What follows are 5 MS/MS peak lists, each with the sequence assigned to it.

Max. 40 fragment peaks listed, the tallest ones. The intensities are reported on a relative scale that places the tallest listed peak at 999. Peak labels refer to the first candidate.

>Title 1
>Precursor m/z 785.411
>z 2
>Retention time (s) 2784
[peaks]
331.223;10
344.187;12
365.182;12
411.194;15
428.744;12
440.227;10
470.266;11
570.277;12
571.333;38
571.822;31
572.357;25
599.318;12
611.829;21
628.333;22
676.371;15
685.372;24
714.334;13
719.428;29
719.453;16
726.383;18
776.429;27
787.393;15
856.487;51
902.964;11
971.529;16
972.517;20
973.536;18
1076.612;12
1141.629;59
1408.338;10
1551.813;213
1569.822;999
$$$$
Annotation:
- y5, 572.36
- y6 +F, 719.43
- y7 +H, 856.49
- y7++, 428.74
- y10 +GLD, 1141.63
- y12++ +LD, 685.37
- b7, 714.33
- y12-H2O++, 676.37
- b4-H2O, 411.19
- prec, 1569.82
Peptide candidates:
  EALDGLDHFQIVGR (probable)
Modifications: none
Theoretical neutral mass: 1568.7947 Da
Share of listed intensity explained: 69%
Bond coverage: 5 of 13

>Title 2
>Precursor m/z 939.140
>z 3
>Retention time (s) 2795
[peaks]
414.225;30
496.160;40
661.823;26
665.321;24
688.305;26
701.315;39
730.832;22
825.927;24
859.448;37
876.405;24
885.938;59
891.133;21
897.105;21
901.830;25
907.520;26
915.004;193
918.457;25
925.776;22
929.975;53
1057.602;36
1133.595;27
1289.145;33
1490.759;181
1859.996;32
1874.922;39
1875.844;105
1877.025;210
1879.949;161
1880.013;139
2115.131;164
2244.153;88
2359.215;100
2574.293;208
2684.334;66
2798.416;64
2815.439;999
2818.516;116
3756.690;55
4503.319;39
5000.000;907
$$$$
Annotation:
- y9, 1133.60
- y15++, 915.00
- y18 +GTQ, 2115.13
- y19 +E, 2244.15
- y20 +D, 2359.22
- y22 +NT, 2574.29
- b6, 701.32
- y23-H2O, 2684.33
- b17-H2O, 1877.03
- prec, 2815.44
Peptide candidates:
  LQNTDEGTQPVEKLEIVEC(+57.02)DLEKK (probable)
Modifications: carbamidomethylation on C19
Theoretical neutral mass: 2814.3957 Da
Share of listed intensity explained: 46%
Bond coverage: 6 of 23

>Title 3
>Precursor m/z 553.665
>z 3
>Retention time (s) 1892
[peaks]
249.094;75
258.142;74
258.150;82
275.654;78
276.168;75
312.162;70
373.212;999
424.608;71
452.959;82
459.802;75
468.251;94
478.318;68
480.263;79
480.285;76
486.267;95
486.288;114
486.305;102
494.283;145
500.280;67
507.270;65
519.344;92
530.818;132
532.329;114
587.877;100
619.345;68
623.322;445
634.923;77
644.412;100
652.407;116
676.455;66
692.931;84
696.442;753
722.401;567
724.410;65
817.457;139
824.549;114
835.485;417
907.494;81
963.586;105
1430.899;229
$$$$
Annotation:
- y3 +PEK, 373.21
- y4 +I, 486.29
- y6 +PI, 696.44
- y7 +K, 824.55
- y12, 1430.90
- b4, 486.27
- b5 +H, 623.32
- b5++, 312.16
- b6 +V, 722.40
- b7 +I, 835.49
- b8 +K, 963.59
- b9++ +P, 530.82
- y2-H2O, 258.14
- b4-H2O, 468.25
- b7-H2O, 817.46
- internal-KE, 258.15
- internal-HVIK, 478.32
Peptide candidates:
  DLKEHVIKPIIPEK (probable)
Modifications: none
Theoretical neutral mass: 1657.9767 Da
Share of listed intensity explained: 70%
Bond coverage: 9 of 13

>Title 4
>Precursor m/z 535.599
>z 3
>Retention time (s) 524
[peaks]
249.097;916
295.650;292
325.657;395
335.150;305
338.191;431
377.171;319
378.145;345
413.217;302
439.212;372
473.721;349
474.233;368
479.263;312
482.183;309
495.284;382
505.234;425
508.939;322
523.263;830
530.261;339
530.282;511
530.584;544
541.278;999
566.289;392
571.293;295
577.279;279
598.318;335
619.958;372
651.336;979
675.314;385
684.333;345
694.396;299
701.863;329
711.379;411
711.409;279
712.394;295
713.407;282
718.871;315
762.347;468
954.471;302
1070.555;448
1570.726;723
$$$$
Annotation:
- y3 +HEK, 413.22
- y4 +Q, 541.28
- y6 +GI, 711.38
- y8 +QD, 954.47
- y10++ +IQ, 598.32
- b5, 523.26
- b6 +Q, 651.34
- b7-NH3, 762.35
Peptide candidates:
  GQSHIQQDGIQHEK (probable)
Modifications: none
Theoretical neutral mass: 1603.7703 Da
Share of listed intensity explained: 27%
Bond coverage: 6 of 13

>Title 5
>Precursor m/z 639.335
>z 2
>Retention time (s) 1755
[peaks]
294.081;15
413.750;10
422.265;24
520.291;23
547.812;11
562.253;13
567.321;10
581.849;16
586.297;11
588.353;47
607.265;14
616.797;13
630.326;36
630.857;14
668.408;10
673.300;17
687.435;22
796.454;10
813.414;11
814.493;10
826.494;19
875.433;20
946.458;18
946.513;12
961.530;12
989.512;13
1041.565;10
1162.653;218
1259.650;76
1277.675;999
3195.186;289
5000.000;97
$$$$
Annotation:
- y5, 588.35
- y7++ +RV, 422.27
- y10 +FGD, 1162.65
- b9, 989.51
- y7-NH3, 826.49
- y7-NH3++, 413.75
- b6-NH3, 673.30
- prec-H2O++, 630.33
Peptide candidates:
  DFGDRVISVNR (probable)
Modifications: none
Theoretical neutral mass: 1276.6524 Da
Share of listed intensity explained: 18%
Bond coverage: 4 of 10

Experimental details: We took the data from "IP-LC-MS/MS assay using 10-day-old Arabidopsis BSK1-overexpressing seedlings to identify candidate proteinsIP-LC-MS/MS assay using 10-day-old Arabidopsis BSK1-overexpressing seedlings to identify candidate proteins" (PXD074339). Sample from Arabidopsis thaliana. Conditions of this sample: material: seedlings; time: 10 days; extract: anti-GFP immunoprecipitation. The protease here was trypsin. Measured on timsTOF Pro (CID).